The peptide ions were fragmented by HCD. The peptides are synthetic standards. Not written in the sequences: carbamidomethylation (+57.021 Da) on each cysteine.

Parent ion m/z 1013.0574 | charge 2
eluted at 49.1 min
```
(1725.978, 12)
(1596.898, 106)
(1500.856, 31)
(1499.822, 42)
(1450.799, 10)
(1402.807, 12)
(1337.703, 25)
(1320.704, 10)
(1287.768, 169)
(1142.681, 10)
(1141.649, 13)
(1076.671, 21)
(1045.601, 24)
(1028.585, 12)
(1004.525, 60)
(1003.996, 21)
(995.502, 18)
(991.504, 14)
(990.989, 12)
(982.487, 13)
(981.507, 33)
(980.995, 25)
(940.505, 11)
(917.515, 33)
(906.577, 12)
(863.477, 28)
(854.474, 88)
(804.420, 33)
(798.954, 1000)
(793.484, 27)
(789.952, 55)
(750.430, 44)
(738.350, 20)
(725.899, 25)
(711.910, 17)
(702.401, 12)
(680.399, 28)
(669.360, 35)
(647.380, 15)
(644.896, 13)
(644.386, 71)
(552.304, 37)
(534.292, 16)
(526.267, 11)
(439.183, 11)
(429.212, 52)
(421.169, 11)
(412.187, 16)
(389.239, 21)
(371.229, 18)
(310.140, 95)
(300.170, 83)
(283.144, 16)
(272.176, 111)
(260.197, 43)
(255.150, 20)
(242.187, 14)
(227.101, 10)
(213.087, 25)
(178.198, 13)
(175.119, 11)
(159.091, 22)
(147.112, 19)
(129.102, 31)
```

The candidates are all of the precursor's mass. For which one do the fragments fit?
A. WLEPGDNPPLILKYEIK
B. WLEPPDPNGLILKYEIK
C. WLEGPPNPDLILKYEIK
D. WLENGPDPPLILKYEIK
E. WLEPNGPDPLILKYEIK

Choose B, WLEPPDPNGLILKYEIK.

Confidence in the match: near certain
Assigned peaks: 129.102 -> y1-H2O, 147.112 -> y1, 159.091 -> imm W, 213.087 -> internal PD, 227.101 -> internal EP, 242.187 -> y2-H2O, 260.197 -> y2, 272.176 -> a2, 300.170 -> b2, 310.140 -> internal PPD, 371.229 -> y3-H2O, 389.239 -> y3, 429.212 -> b3, 439.183 -> internal EPPD, 526.267 -> b4, 534.292 -> y4-H2O, 552.304 -> y4, 644.386 -> y11++, 680.399 -> y5, 738.350 -> b6, 750.430 -> y13++, 789.952 -> y14-H2O++, 793.484 -> y6, 798.954 -> y14++, 854.474 -> y15-H2O++, 863.477 -> y15++, 906.577 -> y7, 1076.671 -> y9, 1287.768 -> y11, 1402.807 -> y12, 1596.898 -> y14